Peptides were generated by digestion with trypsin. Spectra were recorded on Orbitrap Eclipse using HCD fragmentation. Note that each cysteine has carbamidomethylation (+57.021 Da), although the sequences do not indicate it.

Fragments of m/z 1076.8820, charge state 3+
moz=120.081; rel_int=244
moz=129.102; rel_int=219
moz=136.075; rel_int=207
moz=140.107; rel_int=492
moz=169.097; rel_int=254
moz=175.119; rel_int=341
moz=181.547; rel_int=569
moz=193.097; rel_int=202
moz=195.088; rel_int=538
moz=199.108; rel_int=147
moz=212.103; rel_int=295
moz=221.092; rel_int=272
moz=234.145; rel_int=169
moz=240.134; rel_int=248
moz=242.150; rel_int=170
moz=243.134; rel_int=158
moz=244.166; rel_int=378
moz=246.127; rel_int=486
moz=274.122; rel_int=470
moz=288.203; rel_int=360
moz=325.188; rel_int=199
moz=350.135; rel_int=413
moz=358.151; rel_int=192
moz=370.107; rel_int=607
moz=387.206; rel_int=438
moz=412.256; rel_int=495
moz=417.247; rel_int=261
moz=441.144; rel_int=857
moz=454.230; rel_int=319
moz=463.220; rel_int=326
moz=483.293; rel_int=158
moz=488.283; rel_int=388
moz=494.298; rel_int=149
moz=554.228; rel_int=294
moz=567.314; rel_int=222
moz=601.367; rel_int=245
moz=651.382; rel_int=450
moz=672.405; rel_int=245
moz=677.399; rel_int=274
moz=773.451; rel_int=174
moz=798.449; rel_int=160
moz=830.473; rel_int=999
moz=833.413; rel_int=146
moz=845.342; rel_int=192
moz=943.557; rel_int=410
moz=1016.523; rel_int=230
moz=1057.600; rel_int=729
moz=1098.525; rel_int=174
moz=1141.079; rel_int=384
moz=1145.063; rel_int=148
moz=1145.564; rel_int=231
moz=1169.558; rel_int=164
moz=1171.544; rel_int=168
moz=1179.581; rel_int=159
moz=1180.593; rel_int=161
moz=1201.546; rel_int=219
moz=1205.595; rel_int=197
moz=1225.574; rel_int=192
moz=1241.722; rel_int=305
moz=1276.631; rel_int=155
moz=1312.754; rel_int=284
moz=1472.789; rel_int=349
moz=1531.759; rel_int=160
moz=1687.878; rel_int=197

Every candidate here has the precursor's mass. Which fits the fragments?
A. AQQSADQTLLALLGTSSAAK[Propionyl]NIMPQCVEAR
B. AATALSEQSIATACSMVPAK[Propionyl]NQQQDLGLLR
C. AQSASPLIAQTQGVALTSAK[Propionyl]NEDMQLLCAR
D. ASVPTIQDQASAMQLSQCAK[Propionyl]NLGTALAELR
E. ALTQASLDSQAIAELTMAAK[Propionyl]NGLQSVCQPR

Answer D: ASVPTIQDQASAMQLSQCAK[Propionyl]NLGTALAELR.

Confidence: good, 90%
Ions assigned: 175.119 is y1, 240.134 is b3-18, 288.203 is y2, 412.256 is K[Propionyl]NL internal, 417.247 is y3, 483.293 is AK[Propionyl]NL internal, 488.283 is y4, 601.367 is y5, 672.405 is y6, 773.451 is y7, 830.473 is y8, 943.557 is y9, 1057.600 is y10, 1241.722 is y11, 1312.754 is y12, 1472.789 is y13, 1687.878 is y15